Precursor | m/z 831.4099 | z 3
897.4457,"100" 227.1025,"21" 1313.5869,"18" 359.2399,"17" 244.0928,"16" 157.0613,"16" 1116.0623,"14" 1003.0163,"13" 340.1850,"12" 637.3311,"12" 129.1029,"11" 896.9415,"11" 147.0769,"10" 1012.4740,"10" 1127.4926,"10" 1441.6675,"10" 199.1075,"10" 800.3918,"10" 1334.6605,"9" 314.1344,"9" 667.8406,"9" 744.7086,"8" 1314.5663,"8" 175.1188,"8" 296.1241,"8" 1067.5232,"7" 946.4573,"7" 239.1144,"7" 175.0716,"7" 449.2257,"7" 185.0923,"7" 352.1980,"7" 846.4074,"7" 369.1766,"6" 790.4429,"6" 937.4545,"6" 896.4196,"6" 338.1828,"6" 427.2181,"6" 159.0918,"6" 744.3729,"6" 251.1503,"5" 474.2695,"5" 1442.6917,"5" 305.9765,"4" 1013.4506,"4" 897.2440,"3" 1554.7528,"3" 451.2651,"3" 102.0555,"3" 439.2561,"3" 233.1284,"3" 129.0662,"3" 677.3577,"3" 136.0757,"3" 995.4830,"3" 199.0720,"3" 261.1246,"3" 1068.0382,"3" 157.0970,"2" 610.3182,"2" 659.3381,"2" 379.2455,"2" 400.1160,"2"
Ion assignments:
175.1188,y1
359.2399,y3
474.2695,y4
637.3311,y5
800.3918,y6
897.4457,y7
449.2257,y7++
1012.4740,y8
1127.4926,y9
1313.5869,y10
1441.6675,y11
1554.7528,y12
846.4074,y13++
896.9415,y14++
946.4573,y15++
1003.0163,y16++
1067.5232,y17++
1116.0623,y18++
744.3729,y18+++
175.0716,b2
937.4545,y15-H2O++
157.0613,b2-H2O
244.0928,b3-H2O
147.0769,a2
157.0970,int SP-CO
185.0923,int SP
199.1075,int PE-CO
227.1025,int PE
233.1284,int PY-CO
239.1144,int TH
251.1503,int HL
261.1246,int PY
296.1241,int SPE-H2O
314.1344,int SPE
338.1828,int VTH
340.1850,int PEL
352.1980,int THL
379.2455,int HLK
427.2181,int SPEL
439.2561,int PELV
451.2651,int LVTH
677.3577,int PELVTH
102.0555,immonium E
136.0757,immonium Y
159.0918,immonium W
744.7086,y18+++ M+1
Sequences that fit: {"SSSPELVTHLKWDDPYYDIAR": 0.99}
Monoisotopic mass: 2491.2020 Da
Mass error: +2.4 ppm
Intensity explained: 84%
Bonds covered: 18 of 20
From protein: Rho GTPase-activating protein 1 (ARHGAP1, Q07960)
Observed mass: 2491.208 Da

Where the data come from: Species: Homo sapiens. Sample conditions: run type: fraction series; material: kidney cortex biopsy, pooled; fraction: gel slice 14. Proteins were proteolysed with trypsin. What were the spectra measured on? Q Exactive HF.